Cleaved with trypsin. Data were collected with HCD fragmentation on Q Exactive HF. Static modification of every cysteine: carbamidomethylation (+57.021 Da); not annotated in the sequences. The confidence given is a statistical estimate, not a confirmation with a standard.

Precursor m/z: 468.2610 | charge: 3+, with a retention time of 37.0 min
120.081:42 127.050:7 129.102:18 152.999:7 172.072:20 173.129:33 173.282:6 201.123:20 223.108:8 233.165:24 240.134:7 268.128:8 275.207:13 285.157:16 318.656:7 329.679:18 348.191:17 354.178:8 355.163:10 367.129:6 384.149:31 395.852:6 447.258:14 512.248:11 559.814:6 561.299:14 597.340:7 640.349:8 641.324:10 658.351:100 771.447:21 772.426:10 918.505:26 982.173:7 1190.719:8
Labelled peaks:
- y2, 275.207
- y4, 447.258
- y5, 561.299
- y6, 658.351
- y6(2+), 329.679
- y8, 918.505
- y10(2+), 559.814
- b2, 172.072
- b3, 285.157
- y1-H2O, 129.102
- y6-NH3, 641.324
- b3-NH3, 268.128
- b4-H2O, 354.178
- b4-NH3, 355.163
- internal LS-CO, 173.129
- internal LS, 201.123
- internal SIF, 348.191
- internal PNGD, 384.149
- internal PNGDK, 512.248
- imm F, 120.081
Matches: {"NGLSIFLPNGDKK": 0.99}
Modifications: none
Elemental formula: C63H103N17O19
Monoisotopic mass: 1401.7616 Da
Mass error: -0.3 ppm
Matched intensity: 76%
Cleavages seen: 7 of 12
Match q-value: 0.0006
Neutral mass: 1401.761 Da
Stretches of unproven order: N1-G2, S4-I5, F6-L7, G10-D11